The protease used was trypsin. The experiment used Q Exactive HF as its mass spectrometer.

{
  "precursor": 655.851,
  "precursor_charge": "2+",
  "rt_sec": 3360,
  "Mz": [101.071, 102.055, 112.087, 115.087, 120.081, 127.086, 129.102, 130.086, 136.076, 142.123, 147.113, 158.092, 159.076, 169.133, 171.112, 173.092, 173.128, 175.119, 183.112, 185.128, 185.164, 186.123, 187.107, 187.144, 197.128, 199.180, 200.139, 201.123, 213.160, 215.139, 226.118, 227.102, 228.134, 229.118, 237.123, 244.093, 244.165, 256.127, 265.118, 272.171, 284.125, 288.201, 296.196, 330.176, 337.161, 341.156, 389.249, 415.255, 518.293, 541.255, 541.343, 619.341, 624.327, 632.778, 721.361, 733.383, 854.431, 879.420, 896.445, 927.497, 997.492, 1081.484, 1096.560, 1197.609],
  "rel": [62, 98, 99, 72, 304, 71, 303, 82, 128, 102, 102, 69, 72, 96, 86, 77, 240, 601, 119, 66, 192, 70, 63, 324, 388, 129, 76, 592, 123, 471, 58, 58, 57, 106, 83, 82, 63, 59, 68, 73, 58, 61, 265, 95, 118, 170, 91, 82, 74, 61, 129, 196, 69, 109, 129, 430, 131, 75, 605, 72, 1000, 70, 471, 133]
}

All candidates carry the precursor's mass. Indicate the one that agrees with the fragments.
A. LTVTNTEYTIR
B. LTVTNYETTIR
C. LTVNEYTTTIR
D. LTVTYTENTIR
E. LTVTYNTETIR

Answer: E

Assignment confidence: 99%
Assignments:
| m/z | ion |
|---|---|
| 102.055 | immonium E |
| 112.087 | immonium R-NH3 |
| 136.076 | immonium Y |
| 158.092 | y1-NH3 |
| 173.128 | int. TV-CO |
| 175.119 | y1 |
| 183.112 | int. TV-H2O |
| 187.144 | a2 |
| 197.128 | b2-H2O |
| 201.123 | int. TV |
| 215.139 | b2 |
| 237.123 | int. TY-CO |
| 265.118 | int. TY |
| 288.201 | y2 |
| 296.196 | b3-H2O |
| 389.249 | y3 |
| 415.255 | b4 |
| 518.293 | y4 |
| 619.341 | y5 |
| 733.383 | y6 |
| 879.420 | y7-NH3 |
| 896.445 | y7 |
| 997.492 | y8 |
| 1096.560 | y9 |
| 1197.609 | y10 |